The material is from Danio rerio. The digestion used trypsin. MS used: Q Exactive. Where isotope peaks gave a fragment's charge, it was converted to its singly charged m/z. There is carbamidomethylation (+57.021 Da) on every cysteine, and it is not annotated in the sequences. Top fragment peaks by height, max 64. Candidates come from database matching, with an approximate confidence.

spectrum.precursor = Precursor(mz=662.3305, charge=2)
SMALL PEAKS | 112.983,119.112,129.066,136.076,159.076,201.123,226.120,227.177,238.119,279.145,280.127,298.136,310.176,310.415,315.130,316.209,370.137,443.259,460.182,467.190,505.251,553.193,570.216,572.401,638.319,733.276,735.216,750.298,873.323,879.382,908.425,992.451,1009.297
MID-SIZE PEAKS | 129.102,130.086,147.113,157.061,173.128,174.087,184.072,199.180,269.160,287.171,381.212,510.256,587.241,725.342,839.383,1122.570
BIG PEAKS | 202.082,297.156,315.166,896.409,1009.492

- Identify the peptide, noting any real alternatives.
  NSIIGNSQEAYK [99%]

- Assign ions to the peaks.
  - 129.102: y1-H2O
- 130.086: y1-NH3
- 136.076: immonium Y
- 147.113: y1
- 173.128: int(SI-CO)
- 174.087: a2
- 184.072: b2-H2O
- 199.180: int(II-CO)
- 201.123: int(SI)
- 202.082: b2
- 227.177: int(II)
- 287.171: a3
- 297.156: b3-H2O
- 298.136: b3-NH3
- 310.176: y2
- 315.166: b3
- 381.212: y3
- 505.251: y9^2+
- 510.256: y4
- 638.319: y5
- 725.342: y6
- 839.383: y7
- 879.382: y8-NH3
- 896.409: y8
- 1009.492: y9
- 1122.570: y10

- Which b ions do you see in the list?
  b2 and b3.